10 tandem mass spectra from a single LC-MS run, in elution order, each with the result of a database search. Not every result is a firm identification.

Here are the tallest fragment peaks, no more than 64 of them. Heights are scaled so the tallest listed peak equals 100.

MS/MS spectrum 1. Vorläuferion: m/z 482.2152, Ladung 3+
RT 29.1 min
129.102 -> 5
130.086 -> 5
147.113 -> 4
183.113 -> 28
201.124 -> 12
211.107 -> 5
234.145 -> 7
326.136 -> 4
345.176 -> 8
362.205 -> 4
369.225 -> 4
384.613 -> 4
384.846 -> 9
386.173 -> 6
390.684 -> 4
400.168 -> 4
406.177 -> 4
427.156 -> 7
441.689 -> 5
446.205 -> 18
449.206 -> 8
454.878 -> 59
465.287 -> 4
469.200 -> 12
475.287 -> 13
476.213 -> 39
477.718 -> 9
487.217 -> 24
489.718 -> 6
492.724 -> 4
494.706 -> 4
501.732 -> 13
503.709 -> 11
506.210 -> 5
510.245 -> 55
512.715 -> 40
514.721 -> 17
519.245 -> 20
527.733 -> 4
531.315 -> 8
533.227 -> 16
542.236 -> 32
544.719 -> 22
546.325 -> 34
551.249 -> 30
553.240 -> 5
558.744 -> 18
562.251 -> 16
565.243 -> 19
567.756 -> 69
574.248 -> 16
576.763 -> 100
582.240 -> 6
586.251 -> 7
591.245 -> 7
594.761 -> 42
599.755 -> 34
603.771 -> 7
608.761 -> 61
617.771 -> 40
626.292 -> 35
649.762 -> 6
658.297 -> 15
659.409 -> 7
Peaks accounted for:
- 129.102: y1-H2O
- 130.086: y1-NH3
- 147.113: y1
- 201.124: a2
- 211.107: b2-H2O
- 234.145: y2
- 326.136: b3-H2O
- 345.176: y3-NH3
- 362.205: y3
- 406.177: y10+++
- 475.287: y4
- 476.213: precursor-H2O+++
- 546.325: y5
- 551.249: y9++
- 576.763: y10-CH4SO++
- 599.755: y10-H2O++
- 608.761: y10++
- 658.297: y11++
- 659.409: y6
Candidate: EVDEQM[+15.9949]LAIQSK + a calcium ion in place of two protons (+37.947 Da) (site open), probability 90%
Source protein: Tubulin beta-3 chain (TUBB3, Q2T9S0) | Residues: 325-336

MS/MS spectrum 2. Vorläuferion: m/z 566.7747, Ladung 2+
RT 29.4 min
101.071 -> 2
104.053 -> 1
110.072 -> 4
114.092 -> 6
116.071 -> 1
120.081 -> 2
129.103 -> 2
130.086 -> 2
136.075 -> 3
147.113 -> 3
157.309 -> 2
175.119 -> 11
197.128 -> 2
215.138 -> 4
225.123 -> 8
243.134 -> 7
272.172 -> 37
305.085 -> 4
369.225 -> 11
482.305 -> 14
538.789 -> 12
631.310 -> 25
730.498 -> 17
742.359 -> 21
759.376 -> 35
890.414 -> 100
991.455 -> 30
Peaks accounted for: no ion series assigned
Candidate: no reliable match

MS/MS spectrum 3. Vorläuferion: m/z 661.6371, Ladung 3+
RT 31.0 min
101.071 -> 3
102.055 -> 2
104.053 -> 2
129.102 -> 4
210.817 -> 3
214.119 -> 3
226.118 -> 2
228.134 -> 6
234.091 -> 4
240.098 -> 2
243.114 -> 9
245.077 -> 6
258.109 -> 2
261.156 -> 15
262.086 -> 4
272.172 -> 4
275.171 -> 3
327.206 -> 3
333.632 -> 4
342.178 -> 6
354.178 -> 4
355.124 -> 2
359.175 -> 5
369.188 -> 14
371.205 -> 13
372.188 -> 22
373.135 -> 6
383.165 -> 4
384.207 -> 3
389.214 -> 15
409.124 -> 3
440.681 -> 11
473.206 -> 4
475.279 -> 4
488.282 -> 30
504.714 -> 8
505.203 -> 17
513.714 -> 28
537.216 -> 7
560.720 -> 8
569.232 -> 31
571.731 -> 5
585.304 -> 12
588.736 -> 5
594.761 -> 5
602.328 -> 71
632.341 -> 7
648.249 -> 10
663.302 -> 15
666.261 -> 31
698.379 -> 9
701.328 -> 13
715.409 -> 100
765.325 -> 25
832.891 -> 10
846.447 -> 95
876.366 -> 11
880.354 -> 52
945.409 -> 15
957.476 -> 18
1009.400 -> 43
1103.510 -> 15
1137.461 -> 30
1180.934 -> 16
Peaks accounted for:
- 101.071: imm Q
- 102.055: imm E
- 104.053: imm M
- 129.102: y1-H2O
- 214.119: int NV
- 228.134: int LN
- 234.091: a2
- 240.098: int EQ-H2O
- 245.077: int DE
- 258.109: int EQ
- 261.156: y2
- 262.086: b2
- 333.632: b5++
- 342.178: int NVQ
- 355.124: int DEQ-H2O
- 359.175: int MLN
- 371.205: y3-H2O
- 372.188: y3-NH3
- 373.135: int DEQ
- 383.165: b6++
- 389.214: y3
- 409.124: b3
- 440.681: b7++
- 488.282: y4
- 505.203: b8++
- 537.216: b4
- 560.720: b9-NH3++
- 569.232: b9++
- 585.304: y5-NH3
- 602.328: y5
- 648.249: b5-H2O
- 666.261: b5
- 698.379: y6-NH3
- 701.328: b6-CH4SO
- 715.409: y6
- 765.325: b6
- 846.447: y7
- 880.354: b7
- 957.476: y8-NH3
- 1009.400: b8
- 1137.461: b9
Candidate: [+43.0058]-MSM[+15.9949]KEVDEQMLNVQNK, probability 55%

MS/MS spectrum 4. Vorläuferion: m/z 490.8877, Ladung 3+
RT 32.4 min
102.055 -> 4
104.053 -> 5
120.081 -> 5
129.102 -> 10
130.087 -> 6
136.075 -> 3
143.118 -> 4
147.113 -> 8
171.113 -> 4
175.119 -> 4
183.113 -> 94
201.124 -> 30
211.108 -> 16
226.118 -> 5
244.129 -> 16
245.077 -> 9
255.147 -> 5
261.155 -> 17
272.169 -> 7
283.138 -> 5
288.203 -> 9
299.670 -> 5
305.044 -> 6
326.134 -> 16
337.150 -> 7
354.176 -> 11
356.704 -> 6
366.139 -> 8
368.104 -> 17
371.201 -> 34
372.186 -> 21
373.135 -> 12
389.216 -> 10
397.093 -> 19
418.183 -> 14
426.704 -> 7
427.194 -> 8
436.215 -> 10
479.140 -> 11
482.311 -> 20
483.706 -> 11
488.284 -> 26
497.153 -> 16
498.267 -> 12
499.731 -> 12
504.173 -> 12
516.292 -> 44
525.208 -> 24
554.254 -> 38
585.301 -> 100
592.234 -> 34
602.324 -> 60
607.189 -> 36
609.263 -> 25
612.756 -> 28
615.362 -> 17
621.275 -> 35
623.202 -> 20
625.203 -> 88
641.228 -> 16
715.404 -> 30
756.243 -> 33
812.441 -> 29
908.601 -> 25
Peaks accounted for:
- 102.055: imm E
- 104.053: imm M
- 129.102: y1-H2O
- 130.087: y1-NH3
- 147.113: y1
- 244.129: y2-NH3
- 261.155: y2
- 368.104: b3
- 371.201: y3-H2O
- 372.186: y3-NH3
- 373.135: int DEQ
- 389.216: y3
- 479.140: b4-H2O
- 488.284: y4
- 497.153: b4
- 504.173: int DEQM
- 585.301: y5-NH3
- 602.324: y5
- 607.189: b5-H2O
- 625.203: b5
- 715.404: y6
- 756.243: b6
Candidate: EVDEQMLNVQNK with an aluminium ion in place of three protons (+23.958 Da) (unlocalised), probability 90%

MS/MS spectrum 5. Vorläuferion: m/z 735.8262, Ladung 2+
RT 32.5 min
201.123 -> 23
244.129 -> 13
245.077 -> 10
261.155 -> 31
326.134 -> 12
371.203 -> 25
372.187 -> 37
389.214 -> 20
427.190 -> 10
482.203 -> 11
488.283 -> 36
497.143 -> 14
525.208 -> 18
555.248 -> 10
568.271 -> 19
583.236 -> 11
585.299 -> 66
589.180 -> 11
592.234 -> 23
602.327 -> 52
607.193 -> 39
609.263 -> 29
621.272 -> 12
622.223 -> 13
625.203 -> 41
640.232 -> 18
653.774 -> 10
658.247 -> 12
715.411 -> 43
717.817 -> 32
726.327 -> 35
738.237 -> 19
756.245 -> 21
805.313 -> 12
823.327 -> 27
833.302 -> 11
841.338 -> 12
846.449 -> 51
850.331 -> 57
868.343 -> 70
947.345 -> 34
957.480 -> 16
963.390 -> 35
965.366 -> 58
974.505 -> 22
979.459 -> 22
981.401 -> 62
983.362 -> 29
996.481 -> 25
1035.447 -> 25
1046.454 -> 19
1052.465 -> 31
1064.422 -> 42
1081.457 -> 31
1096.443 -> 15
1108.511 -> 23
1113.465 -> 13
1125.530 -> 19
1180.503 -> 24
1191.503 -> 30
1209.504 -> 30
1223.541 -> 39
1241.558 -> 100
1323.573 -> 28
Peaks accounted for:
- 201.123: a2
- 244.129: y2-NH3
- 261.155: y2
- 371.203: y3-H2O
- 372.187: y3-NH3
- 389.214: y3
- 488.283: y4
- 497.143: b4
- 585.299: y5-NH3
- 602.327: y5
- 607.193: b5-H2O
- 625.203: b5
- 715.411: y6
- 738.237: b6-H2O
- 756.245: b6
- 846.449: y7
- 957.480: y8-NH3
- 965.366: b8-H2O
- 974.505: y8
- 983.362: b8
- 1064.422: b9-H2O
Candidate: EVDEQMLNVQNK, carrying an aluminium ion in place of three protons (+23.958 Da) at an undetermined site, probability 90%

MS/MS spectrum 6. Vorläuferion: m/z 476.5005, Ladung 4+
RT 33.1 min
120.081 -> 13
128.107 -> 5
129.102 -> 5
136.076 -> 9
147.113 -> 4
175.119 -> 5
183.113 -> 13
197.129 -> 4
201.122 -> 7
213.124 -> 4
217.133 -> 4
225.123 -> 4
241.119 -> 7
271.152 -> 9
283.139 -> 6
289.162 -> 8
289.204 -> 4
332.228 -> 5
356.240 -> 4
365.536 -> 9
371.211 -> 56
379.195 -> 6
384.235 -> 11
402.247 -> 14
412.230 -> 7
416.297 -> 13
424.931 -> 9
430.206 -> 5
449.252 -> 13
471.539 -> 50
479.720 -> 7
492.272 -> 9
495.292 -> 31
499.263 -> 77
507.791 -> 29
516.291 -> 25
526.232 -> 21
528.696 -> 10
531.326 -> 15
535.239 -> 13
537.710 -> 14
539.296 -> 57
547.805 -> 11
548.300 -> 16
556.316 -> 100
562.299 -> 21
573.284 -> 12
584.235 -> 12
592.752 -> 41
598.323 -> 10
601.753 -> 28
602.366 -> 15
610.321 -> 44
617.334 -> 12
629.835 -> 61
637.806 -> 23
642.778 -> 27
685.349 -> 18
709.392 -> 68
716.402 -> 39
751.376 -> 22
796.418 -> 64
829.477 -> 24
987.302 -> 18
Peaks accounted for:
- 136.076: imm Y
- 175.119: y1
- 271.152: b2
- 289.162: y2
- 356.240: a3
- 384.235: b3
- 402.247: y3
- 449.252: b7++
- 499.263: b4
- 516.291: y4
- 539.296: b9-H2O++
- 548.300: b9++
- 573.284: y9-NH3++
- 629.835: b10++
- 637.806: y10-NH3++
- 685.349: b11-H2O++
- 751.376: b12++
Candidate: RNLDIERPTYT[+27.9949]NLNR, probability 45%; RNLDIERPT[+27.9949]YTNLNR, probability 35%

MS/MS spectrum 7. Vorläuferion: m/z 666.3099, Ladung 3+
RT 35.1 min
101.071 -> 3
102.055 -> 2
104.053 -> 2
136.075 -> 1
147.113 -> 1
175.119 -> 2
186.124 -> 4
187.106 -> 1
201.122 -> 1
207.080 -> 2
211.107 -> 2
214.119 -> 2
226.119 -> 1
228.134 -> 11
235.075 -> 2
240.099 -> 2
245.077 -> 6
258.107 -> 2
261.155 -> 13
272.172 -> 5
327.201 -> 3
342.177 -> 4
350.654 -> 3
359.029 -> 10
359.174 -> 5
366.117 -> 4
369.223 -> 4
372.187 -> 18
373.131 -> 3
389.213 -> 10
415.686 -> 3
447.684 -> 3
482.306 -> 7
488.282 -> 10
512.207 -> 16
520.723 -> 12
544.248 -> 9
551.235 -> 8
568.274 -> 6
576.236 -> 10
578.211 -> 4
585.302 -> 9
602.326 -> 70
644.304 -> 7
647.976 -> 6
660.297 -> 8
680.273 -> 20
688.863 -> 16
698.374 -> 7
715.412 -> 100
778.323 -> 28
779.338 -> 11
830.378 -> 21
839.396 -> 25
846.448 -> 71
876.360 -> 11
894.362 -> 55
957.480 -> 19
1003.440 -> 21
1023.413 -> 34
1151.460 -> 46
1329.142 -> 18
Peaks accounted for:
- 101.071: imm Q
- 102.055: imm E
- 104.053: imm M
- 147.113: y1
- 186.124: int NV-CO
- 207.080: a2
- 214.119: int NV
- 228.134: int LN
- 235.075: b2
- 240.099: int EQ-H2O
- 245.077: int DE
- 258.107: int EQ
- 261.155: y2
- 327.201: int LNV
- 342.177: int NVQ
- 359.174: int MLN
- 366.117: b3
- 372.187: y3-NH3
- 389.213: y3
- 447.684: b7++
- 488.282: y4
- 512.207: b8++
- 551.235: b4
- 576.236: b9++
- 585.302: y5-NH3
- 602.326: y5
- 660.297: precursor-H2O+++
- 680.273: b5
- 698.374: y6-NH3
- 715.412: y6
- 779.338: b6
- 846.448: y7
- 876.360: b7-H2O
- 894.362: b7
- 957.480: y8-NH3
- 1023.413: b8
- 1151.460: b9
Candidate: M[+15.9949]SMK[+57.0215]EVDEQMLNVQNK, probability 55%; M[+15.9949]SMKE[+57.0215]VDEQMLNVQNK, probability 10%

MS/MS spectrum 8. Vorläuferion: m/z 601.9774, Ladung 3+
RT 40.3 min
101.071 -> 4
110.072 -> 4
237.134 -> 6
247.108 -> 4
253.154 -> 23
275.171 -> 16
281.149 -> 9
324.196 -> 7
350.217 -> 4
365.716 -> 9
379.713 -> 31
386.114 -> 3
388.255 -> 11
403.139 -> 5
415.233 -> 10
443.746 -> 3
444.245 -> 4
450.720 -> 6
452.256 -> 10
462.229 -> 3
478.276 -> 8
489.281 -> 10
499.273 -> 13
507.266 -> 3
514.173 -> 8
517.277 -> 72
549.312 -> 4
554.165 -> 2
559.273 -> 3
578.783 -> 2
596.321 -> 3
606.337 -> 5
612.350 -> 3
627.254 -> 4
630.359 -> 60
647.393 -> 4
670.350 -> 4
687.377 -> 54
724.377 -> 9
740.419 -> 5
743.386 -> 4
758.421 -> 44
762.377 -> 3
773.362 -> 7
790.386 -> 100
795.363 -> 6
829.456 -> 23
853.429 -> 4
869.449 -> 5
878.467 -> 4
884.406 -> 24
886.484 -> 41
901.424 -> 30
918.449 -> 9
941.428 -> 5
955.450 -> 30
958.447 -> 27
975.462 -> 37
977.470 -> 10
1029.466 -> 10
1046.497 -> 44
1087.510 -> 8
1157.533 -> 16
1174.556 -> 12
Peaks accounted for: no ion series assigned
Candidate: no reliable match

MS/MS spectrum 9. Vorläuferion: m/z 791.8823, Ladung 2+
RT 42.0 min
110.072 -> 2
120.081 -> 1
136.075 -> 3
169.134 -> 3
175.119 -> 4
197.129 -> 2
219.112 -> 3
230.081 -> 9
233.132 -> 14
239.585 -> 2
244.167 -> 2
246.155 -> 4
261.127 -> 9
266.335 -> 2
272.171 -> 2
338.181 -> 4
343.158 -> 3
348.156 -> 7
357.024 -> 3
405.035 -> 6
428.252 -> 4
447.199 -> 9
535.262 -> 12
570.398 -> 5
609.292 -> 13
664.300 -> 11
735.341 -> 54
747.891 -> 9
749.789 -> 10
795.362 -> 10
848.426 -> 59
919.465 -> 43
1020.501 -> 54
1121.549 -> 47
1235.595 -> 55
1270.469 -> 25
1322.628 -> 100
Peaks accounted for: no ion series assigned
Candidate: no reliable match

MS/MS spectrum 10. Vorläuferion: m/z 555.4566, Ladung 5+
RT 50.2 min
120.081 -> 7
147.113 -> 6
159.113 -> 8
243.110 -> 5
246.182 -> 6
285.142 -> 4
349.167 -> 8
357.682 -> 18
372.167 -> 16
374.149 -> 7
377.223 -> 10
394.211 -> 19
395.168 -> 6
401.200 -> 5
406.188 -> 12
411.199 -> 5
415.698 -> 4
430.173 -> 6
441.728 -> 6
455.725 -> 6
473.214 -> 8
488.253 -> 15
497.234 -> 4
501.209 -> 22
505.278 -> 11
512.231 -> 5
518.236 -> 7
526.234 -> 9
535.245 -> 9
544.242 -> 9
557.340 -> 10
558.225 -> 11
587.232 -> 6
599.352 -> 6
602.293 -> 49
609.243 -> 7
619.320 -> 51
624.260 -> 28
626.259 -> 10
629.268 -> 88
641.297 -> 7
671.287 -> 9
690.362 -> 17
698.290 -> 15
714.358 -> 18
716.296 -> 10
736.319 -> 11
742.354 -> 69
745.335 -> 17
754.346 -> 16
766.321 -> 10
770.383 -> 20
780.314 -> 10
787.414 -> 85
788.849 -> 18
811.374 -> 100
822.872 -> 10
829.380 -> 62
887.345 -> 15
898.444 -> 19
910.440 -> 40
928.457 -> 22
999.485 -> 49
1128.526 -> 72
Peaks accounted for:
- 120.081: imm F
- 147.113: y1
- 246.182: y2
- 372.167: b3
- 395.168: int HEQ
- 406.188: b7-H2O++
- 430.173: int YHE
- 455.725: b8-H2O++
- 473.214: a4
- 501.209: b4
- 629.268: b5
- 714.358: a6
- 742.354: b6
- 766.321: y13++
- 811.374: b7-H2O
- 822.872: y14++
- 829.380: b7
- 910.440: b8-H2O
- 928.457: b8
- 999.485: b9
- 1128.526: b10
Candidate: AYHEQLSVAEITSSC[+57.0215]FEPN[+0.9840]SQM[+15.9949]VK picked at isotope +1, probability 65%; AYHEQLSVAEITSSC[+57.0215]FEPNSQ[+0.9840]M[+15.9949]VK picked at isotope +1, probability 20%
Source protein: Tubulin alpha-8 chain (TUBA8, Q2HJB8) | Residues: 281-304

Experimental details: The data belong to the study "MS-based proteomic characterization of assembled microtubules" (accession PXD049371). Sample species: Bos taurus. Conditions of this sample: material: purified brain tubulin; treatment: none (purified tubulin). Protease: trypsin. The instrument used was Q Exactive HF.